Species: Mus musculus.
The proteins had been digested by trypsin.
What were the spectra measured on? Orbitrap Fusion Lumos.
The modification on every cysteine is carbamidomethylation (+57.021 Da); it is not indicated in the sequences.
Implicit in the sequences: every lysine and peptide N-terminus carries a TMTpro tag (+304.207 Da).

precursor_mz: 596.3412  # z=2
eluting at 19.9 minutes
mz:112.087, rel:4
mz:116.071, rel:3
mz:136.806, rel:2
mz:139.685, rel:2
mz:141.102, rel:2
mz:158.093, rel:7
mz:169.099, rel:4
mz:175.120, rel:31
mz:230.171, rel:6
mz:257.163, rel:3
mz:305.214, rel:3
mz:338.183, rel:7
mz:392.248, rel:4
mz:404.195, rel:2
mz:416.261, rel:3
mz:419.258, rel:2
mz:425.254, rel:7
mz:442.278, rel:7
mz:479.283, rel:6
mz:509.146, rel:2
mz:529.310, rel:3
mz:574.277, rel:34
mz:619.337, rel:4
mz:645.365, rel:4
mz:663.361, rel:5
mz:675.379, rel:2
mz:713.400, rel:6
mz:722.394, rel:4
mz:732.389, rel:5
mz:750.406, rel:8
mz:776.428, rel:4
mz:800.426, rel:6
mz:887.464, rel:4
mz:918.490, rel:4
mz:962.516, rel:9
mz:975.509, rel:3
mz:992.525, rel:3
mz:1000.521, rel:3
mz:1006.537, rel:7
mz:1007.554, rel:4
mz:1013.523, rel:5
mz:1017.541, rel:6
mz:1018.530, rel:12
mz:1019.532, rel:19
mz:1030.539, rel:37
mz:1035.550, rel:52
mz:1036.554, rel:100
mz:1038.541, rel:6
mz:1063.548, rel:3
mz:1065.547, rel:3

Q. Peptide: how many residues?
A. Residues: 9.

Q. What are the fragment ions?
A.
- 175.120: y1 +R
- 442.278: y4 +PAV
- 529.310: y5 +S
- 713.400: y7 +PS
- 800.426: y8 +S
- 392.248: b1 +S
- 479.283: b2 +S
- 663.361: b4 +PS
- 750.406: b5 +S
- 918.490: b7 +PA
- 1017.541: b8 +V
- 158.093: y1-NH3
- 257.163: y2-NH3
- 425.254: y4-NH3
- 645.365: b4-H2O
- 732.389: b5-H2O
- 112.087: imm R-NH3
- 305.214: intact tag

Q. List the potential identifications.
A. {"SSPSSPAVR": "very strong"}

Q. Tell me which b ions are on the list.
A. b1, b2, b4, b5, b7 and b8.

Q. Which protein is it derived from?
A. Trafficking protein particle complex subunit 14 (Trappc14, Q3UTZ3), residues 494 to 502.

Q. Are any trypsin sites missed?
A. Missed cleavages: none.